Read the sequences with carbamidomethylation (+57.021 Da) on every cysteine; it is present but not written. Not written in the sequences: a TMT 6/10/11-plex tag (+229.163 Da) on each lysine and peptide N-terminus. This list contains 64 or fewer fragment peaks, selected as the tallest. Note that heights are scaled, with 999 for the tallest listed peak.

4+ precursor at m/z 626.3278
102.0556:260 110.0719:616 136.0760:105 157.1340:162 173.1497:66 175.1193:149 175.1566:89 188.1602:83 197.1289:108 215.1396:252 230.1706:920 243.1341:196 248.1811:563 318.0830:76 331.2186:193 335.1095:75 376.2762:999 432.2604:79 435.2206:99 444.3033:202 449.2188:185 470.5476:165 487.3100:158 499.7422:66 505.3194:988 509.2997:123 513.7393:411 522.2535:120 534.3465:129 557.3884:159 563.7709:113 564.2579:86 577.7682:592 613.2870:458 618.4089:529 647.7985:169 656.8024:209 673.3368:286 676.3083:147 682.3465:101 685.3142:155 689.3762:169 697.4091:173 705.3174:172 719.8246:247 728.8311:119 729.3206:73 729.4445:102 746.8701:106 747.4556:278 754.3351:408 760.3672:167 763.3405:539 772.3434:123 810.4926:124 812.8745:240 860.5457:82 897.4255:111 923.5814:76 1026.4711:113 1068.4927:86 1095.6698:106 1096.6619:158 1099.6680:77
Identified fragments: immonium E = 102.0556 | immonium H = 110.0719 | int. LE-28 = 215.1396 | cleaved tag = 230.1706 | int. LE = 243.1341 | y1 = 376.2762 | b7^2 = 449.2188 | y2-18 = 487.3100 | y2 = 505.3194 | b8^2 = 513.7393 | b9^2 = 577.7682 | b10^2 = 613.2870 | y3 = 618.4089 | b11-18^2 = 647.7985 | b11^2 = 656.8024 | b5 = 673.3368 | b12-18^2 = 676.3083 | b12^2 = 685.3142 | b13-18^2 = 719.8246 | b13^2 = 728.8311 | b6 = 760.3672 | b14-18^2 = 763.3405 | b14^2 = 772.3434 | b15-18^2 = 812.8745 | b7 = 897.4255 | b8 = 1026.4711
Proposed sequence: AEAGDSHEQASGSSVLELEK
Confidence in the match: firm
Lower-ranked matches: none
Chemical formula: C99[13C]8H174N26[15N]2O40
Theoretical neutral mass: 2501.2651 Da
Explained intensity: 63%
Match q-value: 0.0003
Precursor neutral mass: 2501.282 Da

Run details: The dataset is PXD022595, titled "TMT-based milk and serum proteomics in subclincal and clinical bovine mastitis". Species: Bos taurus. The sample: material: serum. The peptides come from proteins digested with trypsin. Tandem mass spectra were obtained on Q Exactive.